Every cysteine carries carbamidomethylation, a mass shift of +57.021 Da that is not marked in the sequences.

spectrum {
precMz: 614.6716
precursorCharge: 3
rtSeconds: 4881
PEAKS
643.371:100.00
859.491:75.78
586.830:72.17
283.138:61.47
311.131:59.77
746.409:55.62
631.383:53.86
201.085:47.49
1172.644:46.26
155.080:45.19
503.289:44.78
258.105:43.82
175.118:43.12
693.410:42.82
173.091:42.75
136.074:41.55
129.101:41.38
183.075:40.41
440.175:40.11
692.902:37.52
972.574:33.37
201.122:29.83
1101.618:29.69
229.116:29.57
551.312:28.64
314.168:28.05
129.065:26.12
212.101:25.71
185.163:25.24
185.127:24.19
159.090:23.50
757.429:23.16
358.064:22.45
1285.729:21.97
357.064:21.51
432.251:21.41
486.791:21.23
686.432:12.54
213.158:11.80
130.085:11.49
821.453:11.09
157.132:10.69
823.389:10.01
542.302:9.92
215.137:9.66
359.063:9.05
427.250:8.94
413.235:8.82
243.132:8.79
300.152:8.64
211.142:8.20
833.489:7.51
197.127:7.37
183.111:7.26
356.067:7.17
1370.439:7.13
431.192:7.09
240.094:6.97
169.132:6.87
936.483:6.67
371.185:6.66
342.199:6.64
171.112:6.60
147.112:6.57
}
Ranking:
1. EAGAEVLAEILDKAGLSR, secure, 99%
PTMs: none
Formula: C79H136N22O28
Mass error: +1.9 ppm
Intensity explained: 77%
Bond coverage: 14 of 17
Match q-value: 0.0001
Measured neutral mass: 1840.993 Da
Peak identities:
mz,ion
175.118,y1
432.251,y4
503.289,y5
631.383,y6
746.409,y7
859.491,y8
972.574,y9
486.791,y9²⁺
1101.618,y10
551.312,y10²⁺
1172.644,y11
586.830,y11²⁺
1285.729,y12
643.371,y12²⁺
692.902,y13²⁺
757.429,y14²⁺
821.453,y16²⁺
201.085,b2
258.105,b3
542.302,y10-H2O²⁺
183.075,b2-H2O
240.094,b3-H2O
311.131,b4-H2O
440.175,b5-H2O
173.091,a2
129.065,internal AG
157.132,internal LA-CO
171.112,internal GL
183.111,internal LS-H2O
185.127,internal LA
185.163,internal VL-CO
201.122,internal LS
213.158,internal VL
215.137,internal EI-CO
229.116,internal EV
243.132,internal EI
300.152,internal AEV
314.168,internal LAE
342.199,internal EVL
413.235,internal AEVL
427.250,internal LAEI
693.410,y13²⁺ M+1

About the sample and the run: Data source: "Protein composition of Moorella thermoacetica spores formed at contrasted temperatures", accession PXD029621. The biological source of the sample is Moorella thermoacetica ATCC 39073. The peptides come from proteins digested with trypsin. Data were collected with HCD fragmentation on Exactive Plus.